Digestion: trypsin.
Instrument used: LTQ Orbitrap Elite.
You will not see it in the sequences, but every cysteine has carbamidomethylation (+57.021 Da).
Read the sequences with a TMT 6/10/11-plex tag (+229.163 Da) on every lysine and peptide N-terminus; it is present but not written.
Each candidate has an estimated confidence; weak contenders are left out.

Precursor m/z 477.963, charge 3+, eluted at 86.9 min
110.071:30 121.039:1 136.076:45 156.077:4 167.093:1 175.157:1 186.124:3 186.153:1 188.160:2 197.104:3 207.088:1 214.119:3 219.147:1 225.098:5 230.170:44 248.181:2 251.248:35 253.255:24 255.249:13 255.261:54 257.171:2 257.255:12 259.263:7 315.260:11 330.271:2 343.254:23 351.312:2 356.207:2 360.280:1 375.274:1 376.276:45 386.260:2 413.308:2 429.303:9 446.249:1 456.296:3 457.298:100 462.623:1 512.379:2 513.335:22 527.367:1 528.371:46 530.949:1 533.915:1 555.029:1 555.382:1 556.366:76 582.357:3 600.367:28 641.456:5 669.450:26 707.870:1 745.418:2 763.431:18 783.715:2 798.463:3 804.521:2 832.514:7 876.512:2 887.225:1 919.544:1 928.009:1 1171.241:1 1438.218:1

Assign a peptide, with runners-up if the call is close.
INVIYSHK 0.99

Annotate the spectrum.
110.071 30 imm H
121.039 1 unknown
136.076 45 imm Y
156.077 4 unknown
167.093 1 unknown
175.157 1 unknown
186.124 3 internal NV-CO
186.153 1 unknown
188.160 2 unknown
197.104 3 internal SH-CO
207.088 1 internal SH-H2O
214.119 3 internal NV
219.147 1 unknown
225.098 5 internal SH
230.170 44 cleaved tag
248.181 2 unknown
251.248 35 unknown
253.255 24 unknown
255.249 13 unknown
255.261 54 unknown
257.171 2 y2++
257.255 12 unknown
259.263 7 unknown
315.260 11 a1+
330.271 2 unknown
343.254 23 b1+
351.312 2 unknown
356.207 2 unknown
360.280 1 unknown
375.274 1 unknown
376.276 45 y1+
386.260 2 unknown
413.308 2 unknown
429.303 9 a2+
446.249 1 unknown
456.296 3 unknown
457.298 100 b2+
462.623 1 unknown
512.379 2 unknown
513.335 22 y2+
527.367 1 unknown
528.371 46 a3+
530.949 1 unknown
533.915 1 unknown
555.029 1 unknown
555.382 1 unknown
556.366 76 b3+
582.357 3 y3-H2O+
600.367 28 y3+
641.456 5 a4+
669.450 26 b4+
707.870 1 unknown
745.418 2 y4-H2O+
763.431 18 y4+
783.715 2 unknown
798.463 3 unknown
804.521 2 a5+
832.514 7 b5+
876.512 2 y5+
887.225 1 unknown
919.544 1 b6+
928.009 1 unknown
1171.241 1 unknown
1438.218 1 unknown

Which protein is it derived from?
Translationally-controlled tumor protein homolog (TCTP, G9G141), residues 68 to 75.